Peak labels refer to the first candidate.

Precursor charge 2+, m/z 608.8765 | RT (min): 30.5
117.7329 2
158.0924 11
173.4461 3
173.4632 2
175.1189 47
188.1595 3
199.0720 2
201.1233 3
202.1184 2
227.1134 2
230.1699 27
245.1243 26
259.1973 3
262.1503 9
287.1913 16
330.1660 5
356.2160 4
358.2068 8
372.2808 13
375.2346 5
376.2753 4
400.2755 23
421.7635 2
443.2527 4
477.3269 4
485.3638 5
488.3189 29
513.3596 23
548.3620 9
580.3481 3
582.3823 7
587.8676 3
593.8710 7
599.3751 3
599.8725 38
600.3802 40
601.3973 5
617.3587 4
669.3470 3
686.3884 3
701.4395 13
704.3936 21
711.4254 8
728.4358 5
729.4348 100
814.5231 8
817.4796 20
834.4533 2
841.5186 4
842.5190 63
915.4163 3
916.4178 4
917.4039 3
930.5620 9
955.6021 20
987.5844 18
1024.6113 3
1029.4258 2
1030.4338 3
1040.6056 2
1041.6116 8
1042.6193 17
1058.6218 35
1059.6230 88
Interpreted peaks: y1 +R 175.1189; y2 +S 262.1503; y3 +I 375.2346; y4 +I 488.3189; y5 +E 617.3587; y6 +S 704.3936; y7 +I 817.4796; y8 +L 930.5620; b1 +[TMT6plex]-G 287.1913; b2 +L 400.2755; b3 +I 513.3596; b5 +SE 729.4348; b6 +I 842.5190; b7 +I 955.6021; y1-NH3 158.0924; y2-NH3 245.1243; y3-NH3 358.2068; y6-H2O 686.3884; b4-H2O 582.3823; b5-H2O 711.4254; a1 259.1973; a2 372.2808; a3 485.3638; a5 701.4395; a6 814.5231; precursor-H2O++ 599.8725; internal IS 201.1233; internal ISE 330.1660; internal EII 356.2160; internal LISE 443.2527; tag ion 230.1699
Best hit: [TMT6plex]-GLISEIISR (near certain)
PTMs: a TMT 6/10/11-plex tag on the N-terminus
Formula: C51[13C]4H98N13[15N]O16
Monoisotopic mass: 1215.7390 Da
Matched intensity: 66%
Bond coverage: 8 of 8
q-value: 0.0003
Measured neutral mass: 1215.738 Da
Residues the ladder does not order: none

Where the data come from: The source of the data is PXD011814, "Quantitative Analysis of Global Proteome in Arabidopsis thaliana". Sample: Arabidopsis thaliana. Recorded for this sample: material: seedling. Digestion was done with trypsin. Precursors were fragmented using HCD; instrument: Q Exactive.